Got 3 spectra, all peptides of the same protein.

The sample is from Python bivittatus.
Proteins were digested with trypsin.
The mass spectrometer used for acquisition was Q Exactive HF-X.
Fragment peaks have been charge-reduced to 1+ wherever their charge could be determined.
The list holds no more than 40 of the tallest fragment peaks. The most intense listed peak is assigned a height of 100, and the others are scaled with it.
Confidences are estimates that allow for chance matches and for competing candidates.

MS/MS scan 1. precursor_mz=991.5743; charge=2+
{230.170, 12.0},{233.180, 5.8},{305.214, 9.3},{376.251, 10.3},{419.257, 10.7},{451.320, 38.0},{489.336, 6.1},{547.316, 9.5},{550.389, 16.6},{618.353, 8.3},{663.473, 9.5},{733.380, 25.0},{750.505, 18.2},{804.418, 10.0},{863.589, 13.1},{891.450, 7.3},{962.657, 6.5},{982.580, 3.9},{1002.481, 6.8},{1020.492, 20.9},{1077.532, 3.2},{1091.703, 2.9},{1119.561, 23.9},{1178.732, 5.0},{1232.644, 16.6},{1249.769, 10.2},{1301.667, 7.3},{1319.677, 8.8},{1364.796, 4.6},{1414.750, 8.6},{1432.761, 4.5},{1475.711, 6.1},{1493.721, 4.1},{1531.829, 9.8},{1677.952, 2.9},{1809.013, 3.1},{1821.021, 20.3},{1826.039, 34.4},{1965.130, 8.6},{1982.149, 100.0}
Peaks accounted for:
intact tag 305.21
b1 419.26
y1 451.32
b2 547.32
y2 550.39
b3 618.35
y3 663.47
b4 733.38
y4 750.51
b5 804.42
y5 863.59
b6 891.45
y6 962.66
b7-H2O 1002.48
b7 1020.49
y7 1091.70
b8 1119.56
y8 1178.73
b9 1232.64
y9 1249.77
b10-H2O 1301.67
b10 1319.68
y10 1364.80
b11-H2O 1414.75
b11 1432.76
b12 1531.83
precursor 1982.15
Candidate: [+304.2071]-NQADASEVLSLVK[+304.2071]
Probability: 99%
Also possible: n/a

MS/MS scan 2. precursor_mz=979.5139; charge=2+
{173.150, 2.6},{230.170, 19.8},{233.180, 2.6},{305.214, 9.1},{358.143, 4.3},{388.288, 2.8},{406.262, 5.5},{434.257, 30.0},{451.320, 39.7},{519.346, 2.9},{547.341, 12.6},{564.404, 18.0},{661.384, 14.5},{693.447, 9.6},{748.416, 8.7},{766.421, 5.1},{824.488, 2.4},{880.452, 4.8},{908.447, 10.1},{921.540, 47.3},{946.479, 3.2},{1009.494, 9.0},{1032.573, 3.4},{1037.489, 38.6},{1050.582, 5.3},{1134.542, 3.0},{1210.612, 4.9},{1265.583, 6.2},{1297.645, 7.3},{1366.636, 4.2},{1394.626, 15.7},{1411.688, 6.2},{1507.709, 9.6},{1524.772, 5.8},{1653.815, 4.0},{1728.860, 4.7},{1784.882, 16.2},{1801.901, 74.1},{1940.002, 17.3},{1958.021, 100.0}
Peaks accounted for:
intact tag 305.21
internal EPM 358.14
a1 406.26
b1 434.26
y1 451.32
a2 519.35
b2 547.34
y2 564.40
b3 661.38
y3 693.45
b4 748.42
y4 824.49
a5 880.45
b5 908.45
y5 921.54
a6 1009.49
y6-H2O 1032.57
b6 1037.49
y6 1050.58
b7 1134.54
y7 1210.61
b8 1265.58
y8 1297.65
a9 1366.64
b9 1394.63
y9 1411.69
b10 1507.71
y10 1524.77
precursor 1958.02
Candidate: [+304.2071]-ELNSC[+57.0215]EPMEIK[+304.2071]
Probability: 99%
Also possible: n/a

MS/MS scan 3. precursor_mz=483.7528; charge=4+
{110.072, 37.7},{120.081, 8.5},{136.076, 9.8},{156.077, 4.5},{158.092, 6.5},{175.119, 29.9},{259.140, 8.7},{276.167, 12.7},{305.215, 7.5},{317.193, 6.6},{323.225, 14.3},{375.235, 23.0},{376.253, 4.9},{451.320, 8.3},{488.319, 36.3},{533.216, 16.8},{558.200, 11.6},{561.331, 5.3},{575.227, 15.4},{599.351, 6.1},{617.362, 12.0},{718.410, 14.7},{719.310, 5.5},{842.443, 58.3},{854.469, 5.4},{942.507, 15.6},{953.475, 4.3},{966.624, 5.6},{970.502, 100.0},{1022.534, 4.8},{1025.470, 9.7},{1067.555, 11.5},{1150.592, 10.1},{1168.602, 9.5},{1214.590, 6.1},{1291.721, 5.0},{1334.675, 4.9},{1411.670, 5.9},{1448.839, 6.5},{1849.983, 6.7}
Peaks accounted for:
imm(H) 110.07
y1-NH3 158.09
y1 175.12
y2-NH3 259.14
y2 276.17
intact tag 305.22
y3 375.24
y4 488.32
y5-H2O 599.35
y5 617.36
y6 718.41
b4 842.44
a5 942.51
b5-NH3 953.48
b5 970.50
b6 1067.56
b7-CH4SO 1150.59
b7 1214.59
Candidate: [+304.2071]-ERHDQPM[+15.9949]TEIVTR
Probability: 99%
Also possible: n/a

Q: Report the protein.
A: E1 ubiquitin-activating enzyme (UBA1, A0A9F5IFX0).

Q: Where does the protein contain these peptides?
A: ELNSCEPMEIK (258-268), NQADASEVLSLVK (351-363), ERHDQPMTEIVTR (1010-1022).

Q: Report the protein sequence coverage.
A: They account for 37 of the protein's 1059 residues (3%).